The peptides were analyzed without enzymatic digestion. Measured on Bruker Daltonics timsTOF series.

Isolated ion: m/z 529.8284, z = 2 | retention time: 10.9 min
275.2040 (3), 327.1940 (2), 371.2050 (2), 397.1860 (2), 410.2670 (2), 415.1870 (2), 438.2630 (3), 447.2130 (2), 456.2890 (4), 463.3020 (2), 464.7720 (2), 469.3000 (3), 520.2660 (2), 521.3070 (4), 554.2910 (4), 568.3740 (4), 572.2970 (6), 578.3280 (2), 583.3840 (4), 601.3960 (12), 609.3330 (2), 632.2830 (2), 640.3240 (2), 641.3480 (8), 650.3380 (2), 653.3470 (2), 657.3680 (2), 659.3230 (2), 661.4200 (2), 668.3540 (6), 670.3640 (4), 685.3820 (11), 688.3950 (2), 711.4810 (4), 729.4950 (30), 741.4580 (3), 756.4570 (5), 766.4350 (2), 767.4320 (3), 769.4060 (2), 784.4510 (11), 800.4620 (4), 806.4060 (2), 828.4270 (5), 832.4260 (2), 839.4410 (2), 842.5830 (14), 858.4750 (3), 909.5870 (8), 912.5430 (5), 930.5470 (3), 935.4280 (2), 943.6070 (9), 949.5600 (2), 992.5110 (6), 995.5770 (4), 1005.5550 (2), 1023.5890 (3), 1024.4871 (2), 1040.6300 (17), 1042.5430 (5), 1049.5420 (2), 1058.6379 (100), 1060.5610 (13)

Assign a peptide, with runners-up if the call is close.
DTIKNLVKK (prob. 99%)

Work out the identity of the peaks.
y2	275.2040
int(NLV)	327.1940
y8-H2O++	463.3020
p-NH3++	521.3070
b5-H2O	554.2910
b5	572.2970
y5	601.3960
b6-NH3	668.3540
b6	685.3820
y6	729.4950
a7	756.4570
b7-H2O	766.4350
b7-NH3	767.4320
b7	784.4510
y7	842.5830
b8	912.5430
y8	943.6070
p	1058.6379

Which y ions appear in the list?
y2, y5, y6, y7 and y8.

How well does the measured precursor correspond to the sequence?
The computed m/z is 529.8320; the error is therefore -6.9 ppm.